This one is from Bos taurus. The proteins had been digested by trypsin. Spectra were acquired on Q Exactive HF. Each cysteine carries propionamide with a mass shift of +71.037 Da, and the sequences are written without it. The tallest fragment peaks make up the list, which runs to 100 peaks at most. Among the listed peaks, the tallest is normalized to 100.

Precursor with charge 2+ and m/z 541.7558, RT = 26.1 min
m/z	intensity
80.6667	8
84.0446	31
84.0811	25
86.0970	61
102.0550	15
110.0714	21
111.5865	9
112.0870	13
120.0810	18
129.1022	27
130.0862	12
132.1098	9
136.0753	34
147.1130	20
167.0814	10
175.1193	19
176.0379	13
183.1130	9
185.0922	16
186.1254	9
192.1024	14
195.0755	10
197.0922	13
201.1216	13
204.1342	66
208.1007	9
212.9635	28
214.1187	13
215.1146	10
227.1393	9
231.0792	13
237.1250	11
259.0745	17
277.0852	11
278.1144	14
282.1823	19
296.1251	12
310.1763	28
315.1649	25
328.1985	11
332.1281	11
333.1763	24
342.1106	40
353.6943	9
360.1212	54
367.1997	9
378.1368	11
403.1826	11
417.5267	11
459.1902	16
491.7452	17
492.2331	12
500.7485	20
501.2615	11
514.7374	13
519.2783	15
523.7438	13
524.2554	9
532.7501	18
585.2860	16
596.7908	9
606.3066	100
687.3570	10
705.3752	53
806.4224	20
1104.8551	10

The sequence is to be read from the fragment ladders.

Precursor neutral mass is 1081.497 Da (m/z 541.7558, charge state 2+).

For the y series, read from the C-terminus and start from water plus a proton (19.018):
y1 147.1130: +128.0952 = K
y2 204.1342: +57.0212 = G
y3 333.1763: +129.0421 = E
y5 519.2783: +186.1020 = a gap that could be S + V
y6 606.3066: +87.0283 = S
y7 705.3752: +99.0686 = V
y8 806.4224: +101.0472 = T
Between the last y ion and the whole peptide (MH+): 276.08 = a gap that could be E + M(+15.99)

b-ion series, N-terminus onward, starting at 1.007 (a proton):
b1 176.0379: +175.0306 = M(+15.99) with the terminal +27.99
b2 277.0852: +101.0473 = T
b3 378.1368: +101.0516 = T

The steps fix (fo)-M(ox)TTVS[186.1020]EGK, where a mass stands for residues that they leave open.

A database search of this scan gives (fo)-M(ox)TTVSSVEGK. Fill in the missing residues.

186.1020: SV, 186.100 by calculation
Whole peptide: calculated 1081.496 Da, measured 1081.497.

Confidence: 90%
Labelled peaks: Imm-E-H2O 84.0446, Imm-K-NH3 84.0811, Imm-E 102.0550, y(1)-H2O 129.1022, y(1)-NH3 130.0862, y(1) 147.1130, b(1) 176.0379, y(2)-H2O 186.1254, y(2) 204.1342, b(2)-H2O 259.0745, b(2) 277.0852, y(3)-H2O 315.1649, y(3) 333.1763, b(3)-H2O 360.1212, b(3) 378.1368, SSVE internal 403.1826, b(4)-H2O 459.1902, y(5)-H2O 501.2615, y(5) 519.2783, precursor-H2O++ 532.7501, y(6) 606.3066, y(7) 705.3752, y(8) 806.4224